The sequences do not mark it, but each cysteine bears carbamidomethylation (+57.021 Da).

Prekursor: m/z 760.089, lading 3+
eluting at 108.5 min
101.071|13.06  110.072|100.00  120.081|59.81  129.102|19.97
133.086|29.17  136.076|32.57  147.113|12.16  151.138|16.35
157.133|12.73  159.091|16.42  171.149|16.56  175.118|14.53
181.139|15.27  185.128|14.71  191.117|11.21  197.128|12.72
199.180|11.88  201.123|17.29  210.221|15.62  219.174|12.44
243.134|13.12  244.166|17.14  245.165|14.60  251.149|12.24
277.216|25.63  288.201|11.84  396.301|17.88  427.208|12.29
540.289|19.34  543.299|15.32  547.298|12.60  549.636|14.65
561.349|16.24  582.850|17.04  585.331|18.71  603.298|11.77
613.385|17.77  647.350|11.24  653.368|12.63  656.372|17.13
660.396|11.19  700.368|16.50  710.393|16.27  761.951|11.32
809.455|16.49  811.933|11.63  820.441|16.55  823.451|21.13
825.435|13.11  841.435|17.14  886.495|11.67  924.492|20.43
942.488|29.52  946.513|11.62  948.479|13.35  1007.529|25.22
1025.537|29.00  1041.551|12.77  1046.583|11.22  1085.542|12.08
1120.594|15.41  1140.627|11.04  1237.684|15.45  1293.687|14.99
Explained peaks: 110.072 immonium H; 120.081 immonium F; 129.102 y1-H2O; 147.113 y1; 201.123 int(VT); 244.166 y2; 251.149 int(HL); 427.208 b3; 540.289 b4; 585.331 y6; 653.368 b5; 656.372 y7; 710.393 b6; 809.455 b7; 811.933 b15²⁺; 841.435 y9; 924.492 b8; 942.488 y10; 1007.529 b9-H2O; 1025.537 b9; 1041.551 y11; 1120.594 b10-H2O; 1140.627 y12; 1237.684 b11
ID: [Carbamyl]-VFHLLGVDTLVVTNAAGGLNPK, probability 99%
Elemental formula: C103H168N28O30 | Explained intensity: 47% | Bond coverage: 15 of 21 | Protein: Purine nucleoside phosphorylase (PNP, P00491) | Location: 102-123 | Species: Homo sapiens | Neutral mass: 2277.245 Da | Order not fixed by the main ion series: V1-H3, N14-A15, G17-N20

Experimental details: The sample analysed here came from Homo sapiens. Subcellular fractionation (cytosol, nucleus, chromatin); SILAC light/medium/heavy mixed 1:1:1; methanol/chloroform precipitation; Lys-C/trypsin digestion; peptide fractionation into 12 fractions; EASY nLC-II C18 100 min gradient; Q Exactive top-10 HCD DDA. Sample conditions: material: cultured cells; method: SILAC triplex (light, medium, heavy), Q Exactive HCD DDA; mixed cell types: embryonic stem cells, embryonic stem cell-derived MSC, bone marrow-derived MSC; extract: cytosolic protein fraction; fraction: 8. Digestion enzyme: trypsin. How were the ions fragmented? By HCD.